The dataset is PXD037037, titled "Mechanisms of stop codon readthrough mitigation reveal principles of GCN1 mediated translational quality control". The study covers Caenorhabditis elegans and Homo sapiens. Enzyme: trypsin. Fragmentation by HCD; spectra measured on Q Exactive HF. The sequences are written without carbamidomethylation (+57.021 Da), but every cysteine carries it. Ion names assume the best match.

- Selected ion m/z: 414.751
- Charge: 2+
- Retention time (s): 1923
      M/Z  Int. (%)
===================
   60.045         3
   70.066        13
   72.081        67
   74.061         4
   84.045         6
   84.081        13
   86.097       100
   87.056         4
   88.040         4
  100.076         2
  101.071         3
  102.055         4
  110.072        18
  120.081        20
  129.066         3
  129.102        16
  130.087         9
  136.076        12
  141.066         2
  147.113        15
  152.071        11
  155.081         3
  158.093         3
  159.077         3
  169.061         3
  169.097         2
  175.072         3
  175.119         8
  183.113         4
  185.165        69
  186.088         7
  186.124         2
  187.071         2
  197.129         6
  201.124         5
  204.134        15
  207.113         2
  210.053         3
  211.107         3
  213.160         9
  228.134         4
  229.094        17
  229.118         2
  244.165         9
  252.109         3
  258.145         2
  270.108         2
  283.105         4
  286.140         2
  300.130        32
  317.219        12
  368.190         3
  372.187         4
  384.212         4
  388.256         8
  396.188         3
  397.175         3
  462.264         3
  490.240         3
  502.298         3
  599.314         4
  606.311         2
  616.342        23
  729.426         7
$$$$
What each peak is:
ion	m/z
imm L/I	86.097
a2	185.165
imm V	72.081
internal NNA	300.130
y6	616.342
internal NN	229.094
y1-H2O	129.102
y1	147.113
y2	204.134
imm K-NH3	84.081
y3	317.219
y1-NH3	130.087
b2	213.160
y4	388.256
y7	729.426
internal NA	186.088
y6-NH3	599.314
internal IN	228.134
imm N	87.056
internal NA-CO	158.093
y5	502.298
y2-H2O	186.124
Ranked matches:
- VINNALGK 99%
Bonds covered: 7 of 7 | Protein: CUB domain-containing protein (CELE_H34I24.2, O76672)